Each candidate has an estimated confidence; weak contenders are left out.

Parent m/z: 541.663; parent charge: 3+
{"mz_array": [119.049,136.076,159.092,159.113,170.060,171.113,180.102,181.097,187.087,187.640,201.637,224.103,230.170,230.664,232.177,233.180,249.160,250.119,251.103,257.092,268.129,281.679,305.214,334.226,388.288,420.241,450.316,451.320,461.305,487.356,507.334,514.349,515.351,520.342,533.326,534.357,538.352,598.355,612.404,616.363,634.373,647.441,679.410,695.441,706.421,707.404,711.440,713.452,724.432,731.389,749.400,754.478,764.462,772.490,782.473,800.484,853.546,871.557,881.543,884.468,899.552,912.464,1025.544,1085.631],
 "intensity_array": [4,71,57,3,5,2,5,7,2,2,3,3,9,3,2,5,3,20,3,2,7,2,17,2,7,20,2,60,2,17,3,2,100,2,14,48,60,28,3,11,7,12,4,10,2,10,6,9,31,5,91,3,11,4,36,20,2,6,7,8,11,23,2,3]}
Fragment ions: immonium W (159.092), whole tag (305.214), y1 (451.320), a2 (487.356), b2 (515.351), y2-H2O (520.342), y2 (538.352), b3 (612.404), b4-H2O (695.441), y3-H2O (706.421), y3-NH3 (707.404), b4 (713.452), y3 (724.432), a5 (772.490), b5-H2O (782.473), b5 (800.484), a6 (871.557), b6-H2O (881.543), b6 (899.552), b7 (1085.631)
Putative peptide: (+304.21)-PLPTSVWSK(+304.21) [high]
Chemical formula: C64[13C]14H125N13[15N]4O19
Theoretical neutral mass: 1621.9689 Da
Matched intensity: 49%
Cleavages seen: 7 of 8
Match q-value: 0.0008
Organism: Python bivittatus
Measured neutral mass: 1621.967 Da
Residues whose order the peaks leave open: P1-L2

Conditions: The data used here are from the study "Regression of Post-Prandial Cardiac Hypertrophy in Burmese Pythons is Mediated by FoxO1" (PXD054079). The sample material stems from Python bivittatus. Conditions of this sample: material: heart ventricle tissue; mixed: pooled feeding timepoints (TMT multiplex). The protease here was trypsin. The mass spectrometer was Q Exactive HF-X. Note that fragments of known charge are reported as if singly charged.